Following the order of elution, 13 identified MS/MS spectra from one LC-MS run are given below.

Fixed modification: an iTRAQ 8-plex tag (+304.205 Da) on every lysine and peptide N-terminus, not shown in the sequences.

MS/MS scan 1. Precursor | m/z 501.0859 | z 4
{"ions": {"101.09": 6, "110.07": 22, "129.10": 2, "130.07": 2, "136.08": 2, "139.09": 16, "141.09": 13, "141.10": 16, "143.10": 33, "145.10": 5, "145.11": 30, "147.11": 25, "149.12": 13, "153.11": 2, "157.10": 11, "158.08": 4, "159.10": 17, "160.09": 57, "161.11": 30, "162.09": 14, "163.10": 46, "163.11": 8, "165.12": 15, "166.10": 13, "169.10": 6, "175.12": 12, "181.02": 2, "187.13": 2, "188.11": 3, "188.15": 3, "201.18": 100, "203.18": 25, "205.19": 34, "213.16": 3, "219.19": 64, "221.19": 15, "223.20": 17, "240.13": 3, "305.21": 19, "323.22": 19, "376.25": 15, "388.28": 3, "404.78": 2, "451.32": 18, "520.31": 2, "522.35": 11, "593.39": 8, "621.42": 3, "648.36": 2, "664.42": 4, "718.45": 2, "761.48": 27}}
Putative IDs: {"AKKPAAAK": 0.90}
PTMs: only the fixed ones
Chemical formula: C63[13C]28H161N23[15N]4O21
Bond coverage: 7 of 7
Assigned peaks:
intact tag: 305.21
b1: 376.25
b2^2: 404.78
y1: 451.32
y2: 522.35
y3: 593.39
y4: 664.42
y5: 761.48

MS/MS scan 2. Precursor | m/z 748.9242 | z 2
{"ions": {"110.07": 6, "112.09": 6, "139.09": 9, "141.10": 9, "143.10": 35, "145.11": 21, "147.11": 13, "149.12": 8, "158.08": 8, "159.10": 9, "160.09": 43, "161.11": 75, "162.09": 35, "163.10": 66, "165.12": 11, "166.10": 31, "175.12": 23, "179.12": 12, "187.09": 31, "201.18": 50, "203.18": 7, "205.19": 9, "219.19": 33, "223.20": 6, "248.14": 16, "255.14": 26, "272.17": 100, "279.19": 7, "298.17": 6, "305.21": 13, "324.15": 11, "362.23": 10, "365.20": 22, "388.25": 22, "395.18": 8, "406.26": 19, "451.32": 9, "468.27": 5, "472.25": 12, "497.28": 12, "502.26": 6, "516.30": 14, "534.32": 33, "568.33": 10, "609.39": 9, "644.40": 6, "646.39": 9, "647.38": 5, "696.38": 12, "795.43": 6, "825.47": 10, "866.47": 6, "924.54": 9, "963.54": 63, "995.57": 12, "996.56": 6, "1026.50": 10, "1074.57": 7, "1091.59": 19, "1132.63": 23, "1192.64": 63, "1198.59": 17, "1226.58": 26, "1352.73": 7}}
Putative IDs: {"TQPAVQAPQPR": 0.99}
PTMs: only the fixed ones
Chemical formula: C58[13C]7H109N20[15N]O19
Bond coverage: 6 of 10
Source protein: 3-phosphoinositide-dependent protein kinase 1 (A0A3Q1FNH2)
Assigned peaks:
imm. R-17: 112.09
y1: 175.12
y2-17: 255.14
y2: 272.17
intact tag: 305.21
b1: 406.26
y4: 497.28
b2-18: 516.30
b2: 534.32
y6: 696.38
y9: 963.54
y10-17: 1074.57
y10: 1091.59

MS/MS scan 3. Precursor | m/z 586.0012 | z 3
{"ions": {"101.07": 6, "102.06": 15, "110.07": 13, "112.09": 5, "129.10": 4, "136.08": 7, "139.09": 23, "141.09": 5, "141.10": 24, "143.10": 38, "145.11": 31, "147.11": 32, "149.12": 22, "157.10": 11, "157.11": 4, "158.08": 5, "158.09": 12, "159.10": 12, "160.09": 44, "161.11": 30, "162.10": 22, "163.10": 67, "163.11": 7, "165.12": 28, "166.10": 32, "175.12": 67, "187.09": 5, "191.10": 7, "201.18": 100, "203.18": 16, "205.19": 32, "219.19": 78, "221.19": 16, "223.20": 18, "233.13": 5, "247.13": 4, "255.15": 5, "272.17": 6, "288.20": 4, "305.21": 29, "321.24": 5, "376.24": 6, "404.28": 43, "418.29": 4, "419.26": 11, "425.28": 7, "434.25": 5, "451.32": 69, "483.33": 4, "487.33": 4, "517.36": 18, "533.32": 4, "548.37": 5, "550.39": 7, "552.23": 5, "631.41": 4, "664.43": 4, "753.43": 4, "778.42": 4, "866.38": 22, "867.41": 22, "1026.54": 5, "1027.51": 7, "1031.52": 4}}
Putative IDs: {"VINM[Oxidation]QDANVK": 0.90}
PTMs: oxidation on M4
Chemical formula: C61[13C]14H130N20[15N]2O23S
Bond coverage: 6 of 9
Source protein: Mitochondrial import receptor subunit TOM70 (A0A3Q1EBJ6)
Assigned peaks:
imm. Q: 101.07
intact tag: 305.21
b1: 404.28
y1: 451.32
b2: 517.36
y2: 550.39
b3: 631.41
y3: 664.43

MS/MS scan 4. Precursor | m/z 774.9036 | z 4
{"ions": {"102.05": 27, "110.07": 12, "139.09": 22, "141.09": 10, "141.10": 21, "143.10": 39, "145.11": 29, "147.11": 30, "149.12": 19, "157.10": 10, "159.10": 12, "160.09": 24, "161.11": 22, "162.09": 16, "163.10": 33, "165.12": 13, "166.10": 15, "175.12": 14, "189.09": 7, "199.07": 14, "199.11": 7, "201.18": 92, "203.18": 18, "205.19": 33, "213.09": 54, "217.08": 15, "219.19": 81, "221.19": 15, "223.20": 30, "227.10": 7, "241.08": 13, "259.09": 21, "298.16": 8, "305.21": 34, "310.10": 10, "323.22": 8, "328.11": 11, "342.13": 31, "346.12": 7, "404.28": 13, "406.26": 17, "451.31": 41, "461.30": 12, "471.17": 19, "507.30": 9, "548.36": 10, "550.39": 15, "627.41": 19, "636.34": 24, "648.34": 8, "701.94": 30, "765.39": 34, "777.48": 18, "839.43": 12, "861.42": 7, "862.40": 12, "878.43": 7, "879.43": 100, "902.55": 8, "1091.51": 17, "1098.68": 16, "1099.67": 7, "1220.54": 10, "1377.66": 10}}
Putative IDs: {"TTEENPDEESEEPPKPEVK": 0.99}
PTMs: only the fixed ones
Chemical formula: C112[13C]21H214N31[15N]3O49
Bond coverage: 10 of 18
Source protein: Nuclear pore complex protein Nup50 (A0A3Q1G8U4)
Assigned peaks:
imm. E: 102.05
intact tag: 305.21
internal EES-18: 328.11
internal PDE: 342.13
internal EES: 346.12
b1: 406.26
y1: 451.31
internal PDEE: 471.17
b2: 507.30
y2: 550.39
internal PPK: 627.41
b3: 636.34
y7^2: 701.94
b4: 765.39
b5-18: 861.42
b5-17: 862.40
b5: 879.43
b7: 1091.51
b8: 1220.54

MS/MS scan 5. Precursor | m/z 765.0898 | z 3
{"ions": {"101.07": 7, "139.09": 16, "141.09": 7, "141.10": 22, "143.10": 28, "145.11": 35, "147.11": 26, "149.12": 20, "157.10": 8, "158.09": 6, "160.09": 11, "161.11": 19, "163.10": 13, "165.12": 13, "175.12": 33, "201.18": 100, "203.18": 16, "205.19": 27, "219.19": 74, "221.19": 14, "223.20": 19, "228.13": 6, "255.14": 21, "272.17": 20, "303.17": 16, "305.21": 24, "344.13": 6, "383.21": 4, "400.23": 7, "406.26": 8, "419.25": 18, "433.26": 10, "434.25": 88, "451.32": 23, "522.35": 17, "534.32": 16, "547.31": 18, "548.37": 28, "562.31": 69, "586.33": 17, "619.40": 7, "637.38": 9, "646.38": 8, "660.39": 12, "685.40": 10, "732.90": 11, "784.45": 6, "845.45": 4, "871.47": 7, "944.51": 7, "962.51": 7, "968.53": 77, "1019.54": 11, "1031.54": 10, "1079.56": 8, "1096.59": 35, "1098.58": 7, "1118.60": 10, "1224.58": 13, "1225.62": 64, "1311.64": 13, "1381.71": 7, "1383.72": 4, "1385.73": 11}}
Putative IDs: {"NQISQSGVQVDVDAPK": 0.90}
PTMs: only the fixed ones
Chemical formula: C84[13C]14H165N27[15N]2O33
Bond coverage: 9 of 15
Source protein: Keratin 18b (A0A3Q1GQN8)
Assigned peaks:
imm. Q: 101.07
intact tag: 305.21
b1: 419.25
y1: 451.32
b2: 547.31
y2: 548.37
y3: 619.40
b3: 660.39
b6-18: 944.51
b6: 962.51
b7: 1019.54
b8: 1118.60

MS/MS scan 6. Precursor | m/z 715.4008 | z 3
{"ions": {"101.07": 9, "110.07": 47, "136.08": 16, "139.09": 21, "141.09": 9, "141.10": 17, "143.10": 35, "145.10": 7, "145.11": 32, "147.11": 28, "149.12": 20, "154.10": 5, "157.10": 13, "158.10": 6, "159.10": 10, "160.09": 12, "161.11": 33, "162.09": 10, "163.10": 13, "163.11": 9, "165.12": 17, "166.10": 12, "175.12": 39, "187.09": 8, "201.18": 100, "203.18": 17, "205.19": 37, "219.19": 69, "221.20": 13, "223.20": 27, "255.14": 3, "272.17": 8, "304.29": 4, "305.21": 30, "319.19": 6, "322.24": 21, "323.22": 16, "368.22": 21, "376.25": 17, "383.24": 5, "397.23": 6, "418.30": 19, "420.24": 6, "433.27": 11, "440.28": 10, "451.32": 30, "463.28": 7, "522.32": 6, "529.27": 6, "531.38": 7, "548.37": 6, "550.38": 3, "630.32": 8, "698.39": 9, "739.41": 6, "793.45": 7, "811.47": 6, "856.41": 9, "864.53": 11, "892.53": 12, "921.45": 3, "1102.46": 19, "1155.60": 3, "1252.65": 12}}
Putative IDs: {"RGQFVPSQELNIQAPR": 0.90}
PTMs: only the fixed ones
Chemical formula: C87[13C]7H154N29[15N]O27
Bond coverage: 7 of 15
Source protein: Leucine-rich glioma-inactivated protein 1 (A0A3Q1FD13)
Assigned peaks:
imm. Q: 101.07
y1: 175.12
y2-17: 255.14
y2: 272.17
intact tag: 305.21
b4^2: 397.23
y6: 698.39
b4: 793.45
y7: 811.47
a5: 864.53
b5: 892.53
y10: 1155.60
y11: 1252.65

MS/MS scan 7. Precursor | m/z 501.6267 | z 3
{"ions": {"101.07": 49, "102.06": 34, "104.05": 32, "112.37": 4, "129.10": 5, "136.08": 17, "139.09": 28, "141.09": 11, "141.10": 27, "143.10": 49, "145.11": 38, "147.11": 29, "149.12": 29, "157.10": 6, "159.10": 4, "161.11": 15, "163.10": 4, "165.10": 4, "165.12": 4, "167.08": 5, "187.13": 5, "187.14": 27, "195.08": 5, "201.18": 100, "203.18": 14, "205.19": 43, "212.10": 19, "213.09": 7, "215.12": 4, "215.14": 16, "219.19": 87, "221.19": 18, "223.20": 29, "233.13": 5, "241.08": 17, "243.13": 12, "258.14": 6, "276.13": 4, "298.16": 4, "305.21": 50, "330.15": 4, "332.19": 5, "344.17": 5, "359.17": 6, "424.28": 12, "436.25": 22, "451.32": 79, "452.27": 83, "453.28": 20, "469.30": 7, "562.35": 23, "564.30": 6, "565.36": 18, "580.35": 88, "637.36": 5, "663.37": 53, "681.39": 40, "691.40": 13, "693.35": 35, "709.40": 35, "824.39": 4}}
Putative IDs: {"FQTLEEK": 0.85}
PTMs: only the fixed ones
Chemical formula: C54[13C]14H111N15[15N]2O20
Bond coverage: 5 of 6
Assigned peaks:
imm. Q: 101.07
imm. E: 102.06
intact tag: 305.21
a1: 424.28
y1: 451.32
b1: 452.27
y2-18: 562.35
b2: 580.35
b3-18: 663.37
b3: 681.39
y3-18: 691.40
y3: 709.40

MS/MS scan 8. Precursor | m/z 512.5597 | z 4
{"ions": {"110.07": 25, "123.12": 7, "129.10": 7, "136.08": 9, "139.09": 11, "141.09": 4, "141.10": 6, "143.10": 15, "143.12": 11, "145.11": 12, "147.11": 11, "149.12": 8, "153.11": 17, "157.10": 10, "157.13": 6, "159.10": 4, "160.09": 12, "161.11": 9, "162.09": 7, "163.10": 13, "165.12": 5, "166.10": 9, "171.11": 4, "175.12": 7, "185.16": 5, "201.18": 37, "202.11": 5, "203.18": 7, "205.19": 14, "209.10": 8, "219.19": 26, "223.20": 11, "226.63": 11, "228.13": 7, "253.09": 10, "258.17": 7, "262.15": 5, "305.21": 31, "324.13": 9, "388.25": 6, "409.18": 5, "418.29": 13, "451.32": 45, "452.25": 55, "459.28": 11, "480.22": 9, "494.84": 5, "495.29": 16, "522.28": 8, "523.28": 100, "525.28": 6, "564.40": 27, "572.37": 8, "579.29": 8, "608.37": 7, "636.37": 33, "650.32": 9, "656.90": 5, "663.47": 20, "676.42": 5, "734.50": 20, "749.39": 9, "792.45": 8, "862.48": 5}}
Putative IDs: {"M[Oxidation]ALVGLGVDHAVLK": 0.99}
PTMs: oxidation on M1
Chemical formula: C78[13C]14H159N23[15N]2O24S
Bond coverage: 9 of 13
Source protein: Ubiquinol-cytochrome c reductase core protein 2b (A0A3Q1GZ43)
Assigned peaks:
imm. H: 110.07
internal VG-28: 129.10
internal GL-28: 143.12
internal VG: 157.10
internal GL: 171.11
internal HA: 209.10
internal GLG: 228.13
internal DH: 253.09
intact tag: 305.21
internal DHA: 324.13
internal GVDH: 409.18
y1: 451.32
b1: 452.25
b2-64: 459.28
a2: 495.29
b2: 523.28
y2: 564.40
b3-64: 572.37
a3: 608.37
b3: 636.37
y10^2: 656.90
y3: 663.47
y4: 734.50
b5: 792.45

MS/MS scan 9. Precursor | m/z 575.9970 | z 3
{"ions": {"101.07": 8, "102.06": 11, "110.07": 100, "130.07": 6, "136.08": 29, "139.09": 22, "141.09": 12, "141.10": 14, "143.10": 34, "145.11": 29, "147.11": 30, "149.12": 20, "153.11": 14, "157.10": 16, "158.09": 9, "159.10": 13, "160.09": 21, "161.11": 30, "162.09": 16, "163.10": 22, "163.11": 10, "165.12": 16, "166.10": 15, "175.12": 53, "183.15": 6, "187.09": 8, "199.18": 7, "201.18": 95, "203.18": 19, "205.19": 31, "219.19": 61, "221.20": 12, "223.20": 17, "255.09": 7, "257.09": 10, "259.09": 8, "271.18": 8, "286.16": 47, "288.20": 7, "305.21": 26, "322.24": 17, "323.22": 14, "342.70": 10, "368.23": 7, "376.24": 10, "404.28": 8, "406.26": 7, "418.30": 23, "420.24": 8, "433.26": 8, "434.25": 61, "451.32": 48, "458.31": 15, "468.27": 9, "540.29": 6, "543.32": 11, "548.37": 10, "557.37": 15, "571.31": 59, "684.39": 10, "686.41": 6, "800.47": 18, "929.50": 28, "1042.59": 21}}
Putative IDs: {"EHLIENEVAVLR": 0.99}
PTMs: only the fixed ones
Chemical formula: C69[13C]7H128N21[15N]O23
Bond coverage: 10 of 11
Assigned peaks:
imm. E: 102.06
imm. H: 110.07
y1-17: 158.09
y1: 175.12
y2-17: 271.18
b2^2: 286.16
y2: 288.20
intact tag: 305.21
b3^2: 342.70
a1: 406.26
b1: 434.25
y4: 458.31
a2: 543.32
y5: 557.37
b2: 571.31
b3: 684.39
y6: 686.41
y7: 800.47
y8: 929.50
y9: 1042.59

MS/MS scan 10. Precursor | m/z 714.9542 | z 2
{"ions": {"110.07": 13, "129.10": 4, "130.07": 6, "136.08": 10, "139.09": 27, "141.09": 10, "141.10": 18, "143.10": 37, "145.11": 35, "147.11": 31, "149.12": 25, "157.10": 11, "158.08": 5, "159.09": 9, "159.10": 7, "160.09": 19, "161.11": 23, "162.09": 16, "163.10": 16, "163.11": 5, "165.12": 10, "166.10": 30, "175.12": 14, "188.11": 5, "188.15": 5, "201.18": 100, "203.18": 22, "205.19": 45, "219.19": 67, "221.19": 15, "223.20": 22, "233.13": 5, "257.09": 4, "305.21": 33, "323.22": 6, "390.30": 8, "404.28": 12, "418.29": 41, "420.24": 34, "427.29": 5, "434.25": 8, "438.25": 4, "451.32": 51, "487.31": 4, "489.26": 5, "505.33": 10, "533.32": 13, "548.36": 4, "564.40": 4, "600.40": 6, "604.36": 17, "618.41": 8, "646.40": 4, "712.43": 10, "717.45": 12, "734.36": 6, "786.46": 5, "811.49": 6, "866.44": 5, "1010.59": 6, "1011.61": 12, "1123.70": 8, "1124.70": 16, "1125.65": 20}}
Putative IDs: {"ISLVGGFK": 0.90}
PTMs: only the fixed ones
Chemical formula: C53[13C]14H113N15[15N]2O16
Bond coverage: 5 of 7
Assigned peaks:
intact tag: 305.21
a1: 390.30
b1: 418.29
y1: 451.32
b2-18: 487.31
b2: 505.33
b3-18: 600.40
b3: 618.41
y4: 712.43
y5: 811.49
y7: 1011.61

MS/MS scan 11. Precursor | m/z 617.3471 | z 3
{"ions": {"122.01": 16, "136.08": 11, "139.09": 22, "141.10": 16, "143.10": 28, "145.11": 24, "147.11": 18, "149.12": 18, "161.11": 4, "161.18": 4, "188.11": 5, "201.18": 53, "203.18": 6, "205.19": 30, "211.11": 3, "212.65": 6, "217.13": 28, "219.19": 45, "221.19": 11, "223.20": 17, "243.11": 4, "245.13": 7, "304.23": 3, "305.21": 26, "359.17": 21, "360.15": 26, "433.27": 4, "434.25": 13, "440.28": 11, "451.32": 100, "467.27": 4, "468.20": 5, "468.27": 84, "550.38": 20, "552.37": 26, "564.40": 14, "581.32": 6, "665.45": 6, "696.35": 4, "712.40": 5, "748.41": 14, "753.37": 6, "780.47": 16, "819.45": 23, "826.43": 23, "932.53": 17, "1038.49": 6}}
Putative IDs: {"YPFNPFDLTK": 0.99}
PTMs: only the fixed ones
Chemical formula: C75[13C]14H132N18[15N]2O22
Bond coverage: 7 of 9
Assigned peaks:
imm. Y: 136.08
intact tag: 305.21
internal PFN: 359.17
internal PFD: 360.15
a1: 440.28
y1: 451.32
b1: 468.27
y2: 552.37
y3: 665.45
b3: 712.40
y4: 780.47
b4: 826.43

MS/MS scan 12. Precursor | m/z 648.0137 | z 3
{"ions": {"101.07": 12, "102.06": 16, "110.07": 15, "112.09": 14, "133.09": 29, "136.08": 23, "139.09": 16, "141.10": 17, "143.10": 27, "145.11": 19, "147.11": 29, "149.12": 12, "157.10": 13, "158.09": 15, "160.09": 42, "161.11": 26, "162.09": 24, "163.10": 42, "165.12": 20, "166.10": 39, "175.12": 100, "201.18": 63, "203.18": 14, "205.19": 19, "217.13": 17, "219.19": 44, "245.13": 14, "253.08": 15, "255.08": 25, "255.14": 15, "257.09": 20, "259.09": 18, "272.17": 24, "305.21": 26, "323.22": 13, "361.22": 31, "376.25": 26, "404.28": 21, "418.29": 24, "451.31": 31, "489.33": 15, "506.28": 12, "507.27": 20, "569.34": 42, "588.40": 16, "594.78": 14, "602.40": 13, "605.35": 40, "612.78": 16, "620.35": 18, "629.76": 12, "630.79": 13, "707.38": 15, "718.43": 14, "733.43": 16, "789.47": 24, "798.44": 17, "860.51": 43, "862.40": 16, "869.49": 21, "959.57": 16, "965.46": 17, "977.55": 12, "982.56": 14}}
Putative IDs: {"SISDEEPFLIFANR": 0.90}
PTMs: only the fixed ones
Chemical formula: C81[13C]7H136N21[15N]O27
Bond coverage: 6 of 13
Source protein: Low density lipoprotein receptor-related protein 1Aa (A0A3Q1GW65)
Assigned peaks:
imm. E: 102.06
imm. R-17: 112.09
y1-17: 158.09
y1: 175.12
intact tag: 305.21
y4: 507.27
y5: 620.35
b4: 707.38
y6: 733.43
b6: 965.46
y8: 977.55

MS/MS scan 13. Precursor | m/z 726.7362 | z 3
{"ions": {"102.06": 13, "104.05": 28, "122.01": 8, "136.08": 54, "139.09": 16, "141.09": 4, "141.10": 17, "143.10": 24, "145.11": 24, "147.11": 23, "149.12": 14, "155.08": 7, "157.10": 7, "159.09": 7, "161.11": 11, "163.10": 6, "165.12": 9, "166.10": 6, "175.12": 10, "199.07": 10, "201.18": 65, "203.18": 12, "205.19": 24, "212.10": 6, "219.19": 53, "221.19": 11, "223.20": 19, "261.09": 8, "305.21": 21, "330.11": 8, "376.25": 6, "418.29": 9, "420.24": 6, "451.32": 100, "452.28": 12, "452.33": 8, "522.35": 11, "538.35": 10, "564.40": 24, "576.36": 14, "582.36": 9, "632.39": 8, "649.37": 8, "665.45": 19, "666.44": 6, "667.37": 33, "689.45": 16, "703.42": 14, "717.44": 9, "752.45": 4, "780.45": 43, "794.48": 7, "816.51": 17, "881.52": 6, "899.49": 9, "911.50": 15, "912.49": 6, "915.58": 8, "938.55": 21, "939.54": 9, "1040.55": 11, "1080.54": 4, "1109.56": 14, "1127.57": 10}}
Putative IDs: {"FSQLMESLGSETLK": 0.99}
PTMs: only the fixed ones
Chemical formula: C82[13C]14H160N22[15N]2O30S
Bond coverage: 12 of 13
Source protein: Major vault protein (A0A3Q1G904)
Assigned peaks:
imm. E: 102.06
imm. M: 104.05
intact tag: 305.21
y1: 451.32
b1: 452.28
y2: 564.40
b3-18: 649.37
y3: 665.45
b3: 667.37
b4: 780.45
y4: 794.48
y5: 881.52
b5: 911.50
y6: 938.55
b6: 1040.55
b7-18: 1109.56
b7: 1127.57

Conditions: The sample under study is from Acanthochromis polyacanthus. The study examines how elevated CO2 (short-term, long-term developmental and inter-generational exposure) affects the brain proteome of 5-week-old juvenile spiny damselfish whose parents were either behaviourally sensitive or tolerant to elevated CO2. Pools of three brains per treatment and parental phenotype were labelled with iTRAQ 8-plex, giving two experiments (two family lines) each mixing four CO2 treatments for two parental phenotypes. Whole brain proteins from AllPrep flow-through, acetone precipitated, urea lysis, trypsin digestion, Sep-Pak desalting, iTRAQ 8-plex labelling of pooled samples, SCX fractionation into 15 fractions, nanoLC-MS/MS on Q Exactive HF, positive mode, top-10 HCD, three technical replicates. The sample: material: whole brain; time: juvenile, 5 weeks old; extract: protein, tryptic peptides, SCX fractionated; mixed channels: control and elevated CO2 (short-term, long-term, inter-generational) for sensitive and tolerant parental phenotypes. Digestion was done with trypsin. Analysis was carried out on Q Exactive HF.